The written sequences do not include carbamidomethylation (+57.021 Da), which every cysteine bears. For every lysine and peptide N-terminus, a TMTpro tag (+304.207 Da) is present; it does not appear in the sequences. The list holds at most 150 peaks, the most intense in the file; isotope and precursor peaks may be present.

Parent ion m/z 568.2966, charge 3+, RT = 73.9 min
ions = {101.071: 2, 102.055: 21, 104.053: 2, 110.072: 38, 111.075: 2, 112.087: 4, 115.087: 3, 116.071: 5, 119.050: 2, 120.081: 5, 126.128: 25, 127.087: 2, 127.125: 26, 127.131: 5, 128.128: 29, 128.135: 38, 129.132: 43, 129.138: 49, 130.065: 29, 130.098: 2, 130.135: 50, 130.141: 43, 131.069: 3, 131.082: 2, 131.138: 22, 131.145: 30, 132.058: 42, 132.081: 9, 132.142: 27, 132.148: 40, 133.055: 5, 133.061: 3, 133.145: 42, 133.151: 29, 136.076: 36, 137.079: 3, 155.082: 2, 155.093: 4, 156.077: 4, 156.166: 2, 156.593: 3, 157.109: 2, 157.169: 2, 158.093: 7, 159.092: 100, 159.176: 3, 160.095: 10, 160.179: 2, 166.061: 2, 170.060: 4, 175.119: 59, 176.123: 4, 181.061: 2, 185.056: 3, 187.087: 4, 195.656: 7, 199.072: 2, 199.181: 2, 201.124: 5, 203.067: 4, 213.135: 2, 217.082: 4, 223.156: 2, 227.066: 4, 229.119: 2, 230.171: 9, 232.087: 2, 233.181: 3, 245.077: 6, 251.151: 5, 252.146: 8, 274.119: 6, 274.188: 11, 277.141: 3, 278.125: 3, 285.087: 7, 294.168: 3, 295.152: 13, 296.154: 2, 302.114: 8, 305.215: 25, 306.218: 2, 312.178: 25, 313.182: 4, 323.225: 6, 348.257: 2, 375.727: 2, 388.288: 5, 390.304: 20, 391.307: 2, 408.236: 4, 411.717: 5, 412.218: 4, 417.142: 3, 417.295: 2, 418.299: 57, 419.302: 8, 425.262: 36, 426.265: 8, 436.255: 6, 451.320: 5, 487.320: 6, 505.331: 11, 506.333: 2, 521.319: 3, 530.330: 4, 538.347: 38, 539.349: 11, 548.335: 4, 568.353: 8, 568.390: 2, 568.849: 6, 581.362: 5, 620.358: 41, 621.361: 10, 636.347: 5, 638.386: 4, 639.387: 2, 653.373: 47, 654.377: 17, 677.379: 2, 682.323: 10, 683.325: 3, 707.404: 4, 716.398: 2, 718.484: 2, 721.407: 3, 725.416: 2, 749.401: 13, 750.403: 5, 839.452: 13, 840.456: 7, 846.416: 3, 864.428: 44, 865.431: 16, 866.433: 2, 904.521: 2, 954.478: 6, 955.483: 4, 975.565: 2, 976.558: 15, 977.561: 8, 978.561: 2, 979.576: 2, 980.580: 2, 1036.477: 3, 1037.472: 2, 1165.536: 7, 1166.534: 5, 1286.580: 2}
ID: ISDEDWDIIHR
Probability: 99%
Mods: only the fixed ones
Calculated mass: 1701.8647 Da
Precursor mass error: +1.9 ppm
Bond coverage: 10 of 10
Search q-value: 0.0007
Protein match: Peroxisomal multifunctional enzyme type 2 (HSD17B4, P51659)
Neutral mass: 1701.868 Da
Explained peaks: y1 = 175.119; y2 = 312.178; y2++ = 156.593; y3 = 425.262; y3++ = 213.135; y4 = 538.347; y5 = 653.373; y6 = 839.452; y7 = 954.478; b1 = 418.299; b2 = 505.331; b3 = 620.358; b4 = 749.401; b5 = 864.428; b7 = 1165.536; y1-H2O = 157.109; y1-NH3 = 158.093; y2-H2O = 294.168; y2-NH3 = 295.152; y3-NH3 = 408.236; y4-NH3 = 521.319; y5-NH3 = 636.347; y6-NH3++ = 411.717; b2-H2O = 487.320; b5-H2O = 846.416; a1 = 390.304; a4 = 721.407; int(SD-H2O) = 185.056; int(DI-CO) = 201.124; int(SD) = 203.067; int(DE-CO) = 217.082; int(IH-CO) = 223.156; int(DE-H2O) = 227.066; int(DI) = 229.119; int(DE) = 245.077; int(IH) = 251.151; int(DW-CO) = 274.119; int(DW) = 302.114; int(DWD) = 417.142; immonium E = 102.055; immonium H = 110.072; immonium R-NH3 = 112.087; immonium W = 159.092; intact tag = 305.215; reporter = 126.128; reporter = 127.125; reporter = 127.131; reporter = 128.128; reporter = 128.135; reporter = 129.132; reporter = 129.138; reporter = 130.135; reporter = 130.141; reporter = 131.138; reporter = 131.145; reporter = 132.142; reporter = 132.148; reporter = 133.145; reporter = 133.151; immonium H isotope = 111.075; immonium W isotope = 160.095; y1 isotope = 176.123; y2-NH3 isotope = 296.154; intact tag isotope = 306.218; y2 isotope = 313.182; a1 isotope = 391.307; y6-NH3++ isotope = 412.218; b1 isotope = 419.302; y3 isotope = 426.265; b2 isotope = 506.333; y4 isotope = 539.349; b3 isotope = 621.361; y5 isotope = 654.377; b4 isotope = 750.403; y6 isotope = 840.456; b5 isotope = 865.431; b5 2nd isotope = 866.433; y7 isotope = 955.483; b7 isotope = 1166.534

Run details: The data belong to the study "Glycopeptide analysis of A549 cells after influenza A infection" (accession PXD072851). Conditions of this sample: organism: Homo sapiens; influenza A virus; strain: A549; material: cells; fraction: F14. Protease for the digest: trypsin. Spectra were acquired by HCD fragmentation.